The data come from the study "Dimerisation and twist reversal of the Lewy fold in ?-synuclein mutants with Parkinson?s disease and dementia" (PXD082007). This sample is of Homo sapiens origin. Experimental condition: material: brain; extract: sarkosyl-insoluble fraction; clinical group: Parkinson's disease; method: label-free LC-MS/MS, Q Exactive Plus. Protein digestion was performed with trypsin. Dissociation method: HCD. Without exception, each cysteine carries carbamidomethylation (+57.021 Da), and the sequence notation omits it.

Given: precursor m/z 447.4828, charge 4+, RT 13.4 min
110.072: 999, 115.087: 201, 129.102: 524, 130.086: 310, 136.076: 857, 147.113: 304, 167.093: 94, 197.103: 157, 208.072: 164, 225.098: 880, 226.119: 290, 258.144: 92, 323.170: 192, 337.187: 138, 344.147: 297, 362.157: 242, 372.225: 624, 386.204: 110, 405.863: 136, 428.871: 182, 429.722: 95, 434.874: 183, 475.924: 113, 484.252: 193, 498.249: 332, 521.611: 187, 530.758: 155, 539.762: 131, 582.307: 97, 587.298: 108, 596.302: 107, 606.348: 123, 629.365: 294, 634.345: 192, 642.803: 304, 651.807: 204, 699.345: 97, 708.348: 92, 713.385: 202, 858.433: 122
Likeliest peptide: SHHPARTAHYGSLPQK
Certainty: 99%
Mods: none
Molecular formula: C78H119N27O22
Theoretical neutral mass: 1785.9023 Da
Mass error: -0.1 ppm
Share of listed intensity explained: 80%
Bonds covered: 9 of 15
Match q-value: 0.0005
Measured neutral mass: 1785.902 Da
Fragment annotation:
110.072: 999 [imm(H)], 115.087: 201 [unknown], 129.102: 524 [y1-H2O], 130.086: 310 [y1-NH3], 136.076: 857 [imm(Y)], 147.113: 304 [y1], 167.093: 94 [unknown], 197.103: 157 [a2], 208.072: 164 [unknown], 225.098: 880 [b2], 226.119: 290 [PQ internal], 258.144: 92 [y2-NH3], 323.170: 192 [unknown], 337.187: 138 [unknown], 344.147: 297 [b3-H2O], 362.157: 242 [b3], 372.225: 624 [y3], 386.204: 110 [unknown], 405.863: 136 [b11³⁺], 428.871: 182 [unknown], 429.722: 95 [b8²⁺], 434.874: 183 [b12³⁺], 475.924: 113 [y13³⁺], 484.252: 193 [unknown], 498.249: 332 [b9²⁺], 521.611: 187 [y14³⁺], 530.758: 155 [unknown], 539.762: 131 [unknown], 582.307: 97 [unknown], 587.298: 108 [unknown], 596.302: 107 [unknown], 606.348: 123 [unknown], 629.365: 294 [y6], 634.345: 192 [PARTAH internal], 642.803: 304 [b12-H2O²⁺], 651.807: 204 [b12²⁺], 699.345: 97 [b13-H2O²⁺], 708.348: 92 [b13²⁺], 713.385: 202 [y13²⁺], 858.433: 122 [b8]